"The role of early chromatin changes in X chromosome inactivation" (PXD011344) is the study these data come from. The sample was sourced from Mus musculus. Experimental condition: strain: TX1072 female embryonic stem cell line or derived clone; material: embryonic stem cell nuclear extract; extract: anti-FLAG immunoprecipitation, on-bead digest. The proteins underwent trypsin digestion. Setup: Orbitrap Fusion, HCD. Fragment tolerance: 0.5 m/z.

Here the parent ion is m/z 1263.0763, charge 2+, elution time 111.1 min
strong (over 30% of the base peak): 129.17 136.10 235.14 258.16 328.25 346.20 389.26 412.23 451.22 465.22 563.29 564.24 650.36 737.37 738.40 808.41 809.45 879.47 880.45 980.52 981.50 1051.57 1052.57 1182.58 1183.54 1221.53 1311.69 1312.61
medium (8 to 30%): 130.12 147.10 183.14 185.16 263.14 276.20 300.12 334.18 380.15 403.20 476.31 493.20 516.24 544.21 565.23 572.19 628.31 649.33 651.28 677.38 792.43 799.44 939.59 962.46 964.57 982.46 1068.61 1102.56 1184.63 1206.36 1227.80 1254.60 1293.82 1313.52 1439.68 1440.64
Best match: LC[Dioxidation]YVALDFEQEMATAASSSSLEK, 85%
PTMs: dioxidation on C2 | Molecular formula: C107H169N25O41S2 | Precursor error: +1.2 ppm | Precursor neutral mass: 2524.138 Da | Order not shown by the fragments: L1-Y3, V4-E9
What each peak is: y1-H2O (129.17) | Imm-Y (136.10) | y1 (147.10) | y2 (276.20) | y3 (389.26) | b3 (412.23) | y4 (476.31) | b4-H2O (493.20) | y5 (563.29) | y6 (650.36) | y6 isotope (651.28) | b6-H2O (677.38) | y7 (737.37) | y7 isotope (738.40) | b7-H2O (792.43) | y8 (808.41) | y8 isotope (809.45) | y9 (879.47) | y9 isotope (880.45) | b8-H2O (939.59) | y10-H2O (962.46) | y10 (980.52) | y10 isotope (981.50) | y11 (1051.57) | y11 isotope (1052.57) | b9-H2O (1068.61) | y12 (1182.58) | y12 isotope (1183.54) | y13 (1311.69) | y13 isotope (1312.61) | y14 (1439.68) | y14 isotope (1440.64)